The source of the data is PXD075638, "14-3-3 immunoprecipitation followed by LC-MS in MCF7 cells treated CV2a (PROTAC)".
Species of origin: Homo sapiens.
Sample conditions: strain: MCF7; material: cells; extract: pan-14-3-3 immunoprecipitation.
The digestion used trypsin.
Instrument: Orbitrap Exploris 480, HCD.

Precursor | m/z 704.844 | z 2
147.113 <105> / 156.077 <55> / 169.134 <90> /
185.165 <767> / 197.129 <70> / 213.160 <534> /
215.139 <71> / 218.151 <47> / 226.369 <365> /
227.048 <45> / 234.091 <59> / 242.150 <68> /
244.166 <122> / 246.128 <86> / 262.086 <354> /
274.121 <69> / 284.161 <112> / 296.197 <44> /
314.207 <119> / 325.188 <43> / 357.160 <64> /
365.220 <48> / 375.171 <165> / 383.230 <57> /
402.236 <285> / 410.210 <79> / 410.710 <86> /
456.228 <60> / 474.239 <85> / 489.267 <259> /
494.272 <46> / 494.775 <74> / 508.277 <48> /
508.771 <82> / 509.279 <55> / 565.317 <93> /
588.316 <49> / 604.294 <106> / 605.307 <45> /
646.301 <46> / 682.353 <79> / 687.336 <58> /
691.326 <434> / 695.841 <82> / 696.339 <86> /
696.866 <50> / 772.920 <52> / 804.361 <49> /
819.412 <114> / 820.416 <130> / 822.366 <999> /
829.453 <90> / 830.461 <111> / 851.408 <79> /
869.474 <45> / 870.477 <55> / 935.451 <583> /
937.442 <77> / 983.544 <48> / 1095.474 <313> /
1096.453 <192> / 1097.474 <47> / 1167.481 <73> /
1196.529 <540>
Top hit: VLTC(cam)IMSDSPSAK
Match probability: 99%
Could also be: none found
Modified residues: carbamidomethylation on C4 | Molecular formula: C58H101N15O21S2 | Intensity explained: 69% | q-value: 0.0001 | From protein: Neurobeachin-like protein 2 (NBEAL2, Q6ZNJ1) | Protein positions: 387-399 | Taxon: Homo sapiens | Observed mass: 1407.673 Da | Order not shown by the fragments: V1-L2, P10-S11
Assignments:
147.113,y1+ +K
218.151,y2+ +A
402.236,y4+ +PS
489.267,y5+ +S
604.294,y6+ +D
691.326,y7+ +S
822.366,y8+ +M
935.451,y9+ +I
1095.474,y10+ +C(cam)
1196.529,y11+ +T
213.160,b2+ +VL
314.207,b3+ +T
474.239,b4+ +C(cam)
804.361,y8-H2O+
646.301,y12-H2O++
296.197,b3-H2O+
456.228,b4-H2O+
185.165,a2+
695.841,precursor-H2O++
197.129,internal LT-H2O
215.139,internal LT
234.091,internal TC(cam)-CO
246.128,internal C(cam)I-CO
262.086,internal TC(cam)
274.121,internal C(cam)I
357.160,internal LTC(cam)-H2O
375.171,internal LTC(cam)
696.339,precursor-H2O++ iso1